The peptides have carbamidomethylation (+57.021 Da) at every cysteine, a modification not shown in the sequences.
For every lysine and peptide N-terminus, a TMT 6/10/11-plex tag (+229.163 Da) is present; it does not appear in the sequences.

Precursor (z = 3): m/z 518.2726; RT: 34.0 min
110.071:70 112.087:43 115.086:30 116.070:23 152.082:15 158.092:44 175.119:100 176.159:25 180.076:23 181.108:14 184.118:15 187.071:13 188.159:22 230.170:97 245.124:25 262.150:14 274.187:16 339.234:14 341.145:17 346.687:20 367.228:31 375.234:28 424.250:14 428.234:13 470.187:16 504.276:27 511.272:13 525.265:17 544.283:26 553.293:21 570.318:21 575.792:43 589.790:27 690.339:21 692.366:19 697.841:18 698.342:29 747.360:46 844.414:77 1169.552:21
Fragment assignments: {"175.119": "y1", "262.150": "y2", "375.234": "y3", "504.276": "y4", "690.339": "y6", "747.360": "y7", "844.414": "y8", "367.228": "b1", "184.118": "b1++", "424.250": "b2", "553.293": "b3", "525.265": "b8++", "589.790": "b9++", "158.092": "y1-NH3", "245.124": "y2-NH3", "1169.552": "y11-NH3", "692.366": "b4-NH3", "346.687": "b4-NH3++", "339.234": "a1", "187.071": "internal-GE", "341.145": "internal-PGGE", "470.187": "internal-PGGEE", "110.071": "immonium H", "112.087": "immonium R-NH3", "230.170": "intact tag"}
Proposed peptide: HGERPGGEELSR
Estimated probability: 0.99
Competing matches: none found
PTMs: only the fixed ones; Chemical formula: C61[13C]4H106N21[15N]O22; Calculated mass: 1551.7957 Da; Precursor error: +0.2 ppm; Bonds covered: 10 of 11; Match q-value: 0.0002; Order not shown by the fragments: G7-E8

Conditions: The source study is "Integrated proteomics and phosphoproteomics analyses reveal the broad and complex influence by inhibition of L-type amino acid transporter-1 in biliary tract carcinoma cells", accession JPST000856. The origin of the sample is Homo sapiens. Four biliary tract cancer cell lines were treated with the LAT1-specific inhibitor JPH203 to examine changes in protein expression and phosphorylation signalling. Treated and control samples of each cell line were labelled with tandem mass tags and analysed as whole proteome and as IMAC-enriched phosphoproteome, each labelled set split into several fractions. Conditions of this sample: strain: KKU-100; material: biliary tract cancer cells; extract: whole proteome. Proteins were digested with trypsin. Analysis was carried out on Q Exactive.